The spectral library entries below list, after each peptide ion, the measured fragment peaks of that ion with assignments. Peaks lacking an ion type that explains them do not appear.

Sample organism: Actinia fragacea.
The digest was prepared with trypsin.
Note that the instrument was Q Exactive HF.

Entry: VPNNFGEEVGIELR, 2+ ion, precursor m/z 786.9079
-----
120.081  30.9 <Imm-F>
169.133  32.8 <a2>
175.118  27.7 <y1>
197.128  24.7 <b2>
288.202  34.5 <y2>
294.146  14.0 <b3-NH3>
311.171  10.4 <b3>
326.145  22.0 <int PNN>
417.243  20.4 <y3>
425.213  17.0 <b4>
473.212  13.3 <int PNNF>
587.351  43.3 <y5>
686.416  25.5 <y6>
728.856  20.5 <y13-NH3 2+>
737.367  79.5 <y13 2+>
778.390  22.4 <precursor-NH3 2+>
815.461  34.9 <y7>
944.497  15.7 <y8>
1001.523  100.0 <y9>
1148.597  43.7 <y10>
1262.633  35.0 <y11>
1376.678  39.1 <y12>
-----
Confidence in the match: 0.99

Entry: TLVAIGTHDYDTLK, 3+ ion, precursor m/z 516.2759
-----
110.071  15.6 <Imm-H>
129.102  29.8 <y1-H2O>
130.086  10.3 <y1-NH3>
136.075  29.5 <Imm-Y>
147.112  26.9 <y1>
187.144  100.0 <a2>
197.128  5.6 <b2-H2O>
215.138  33.8 <b2>
242.149  5.4 <int AIG>
260.196  5.6 <y2>
361.244  5.7 <y3>
446.212  5.8 <y7 2+>
525.247  10.6 <y9 2+>
581.788  12.8 <y10 2+>
617.307  12.8 <y11 2+>
666.842  9.0 <y12 2+>
754.364  7.4 <y6>
891.416  8.9 <y7>
1049.487  15.4 <y9>
-----
Confidence in the match: 0.99

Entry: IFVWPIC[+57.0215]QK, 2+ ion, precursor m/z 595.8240
-----
120.081  46.9 <Imm-F>
129.102  10.7 <y1-H2O>
130.086  5.1 <y1-NH3>
147.112  11.1 <y1>
159.091  20.3 <Imm-W>
183.149  3.7 <int PI-CO>
211.143  2.4 <int PI>
233.164  60.7 <a2>
258.144  3.0 <y2-NH3>
258.160  7.3 <int VW-CO>
261.159  76.5 <b2>
275.171  3.2 <y2>
286.154  9.9 <int VW>
289.095  4.8 <int C[+57.0215]Q>
323.172  4.2 <y5 2+>
360.227  9.7 <b3>
371.173  8.5 <int PIC[+57.0215]>
416.211  3.0 <y6 2+>
417.191  2.3 <y3-H2O>
418.175  2.7 <y3-NH3>
435.200  31.4 <y3>
499.230  6.5 <int PIC[+57.0215]Q>
546.305  3.0 <b4>
548.284  7.1 <y4>
628.308  3.3 <y5-NH3>
645.336  100.0 <y5>
831.415  39.7 <y6>
930.482  15.7 <y7>
1077.551  4.9 <y8>
-----
Confidence in the match: 0.99

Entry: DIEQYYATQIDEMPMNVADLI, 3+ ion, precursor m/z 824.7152
-----
101.071  7.1 <Imm-Q>
104.053  26.0 <Imm-M>
132.102  40.6 <y1>
136.076  14.1 <Imm-Y>
171.112  8.2 <int VA>
201.106  14.3 <int MP-CO>
201.123  100.0 <a2>
214.118  11.6 <int NV>
229.100  14.4 <int MP>
229.117  64.8 <b2>
240.098  16.9 <int EQ-H2O>
245.076  16.8 <int DE>
245.185  30.0 <y2>
258.107  20.3 <int EQ>
286.138  8.8 <int VAD>
343.142  65.8 <int PMN>
358.159  24.5 <b3>
400.181  15.1 <int NVAD>
442.211  39.7 <int PMNV>
458.221  9.4 <a4>
486.218  36.3 <b4>
513.248  12.3 <int PMNVA>
628.274  83.0 <int PMNVAD>
649.281  35.9 <b5>
812.339  21.5 <b6>
872.451  23.4 <y8>
883.379  21.4 <b7>
966.413  10.5 <b8-H2O>
984.426  16.7 <b8>
1094.470  9.3 <b9-H2O>
1112.477  7.0 <b9>
-----
Confidence in the match: 0.99